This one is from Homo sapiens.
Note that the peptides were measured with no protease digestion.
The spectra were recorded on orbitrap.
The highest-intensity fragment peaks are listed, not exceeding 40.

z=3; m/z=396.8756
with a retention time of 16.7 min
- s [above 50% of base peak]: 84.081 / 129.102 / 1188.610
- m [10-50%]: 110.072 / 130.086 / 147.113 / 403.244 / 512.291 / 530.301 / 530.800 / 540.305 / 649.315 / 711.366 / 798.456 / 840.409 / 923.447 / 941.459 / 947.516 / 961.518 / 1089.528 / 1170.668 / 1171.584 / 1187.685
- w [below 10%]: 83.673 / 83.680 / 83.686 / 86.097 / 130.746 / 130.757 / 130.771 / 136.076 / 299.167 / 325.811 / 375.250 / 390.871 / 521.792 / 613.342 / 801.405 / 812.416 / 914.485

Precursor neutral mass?
Take the m/z, subtract 1.00728, multiply what remains by 3, and you get 1187.605 Da.

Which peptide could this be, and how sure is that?
RVFHGNETTK
Estimated probability: 0.99
Other possibilities: none close

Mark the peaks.
- imm. K-NH3, 84.081
- y1-H2O+, 129.102
- precursor+, 1188.610
- b3+, 403.244
- imm. H, 110.072
- b7+, 840.409
- y1-NH3+, 130.086
- y1+, 147.113
- b4+, 540.305
- y6+, 649.315
- b8-H2O+, 923.447
- b6+, 711.366
- b8+, 941.459
- a7+, 812.416
- a3+, 375.250
- precursor-H2O+++, 390.871
- b5++, 299.167

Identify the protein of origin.
Centromere-associated protein E (CENPE, Q02224), residues 51 to 60.

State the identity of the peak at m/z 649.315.
m/z 649.315 is assigned as y6+, that is, the last 6 residues (GNETTK), charge 1+.

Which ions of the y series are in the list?
y1 and y6.

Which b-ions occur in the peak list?
b3, b4, b5, b6, b7 and b8.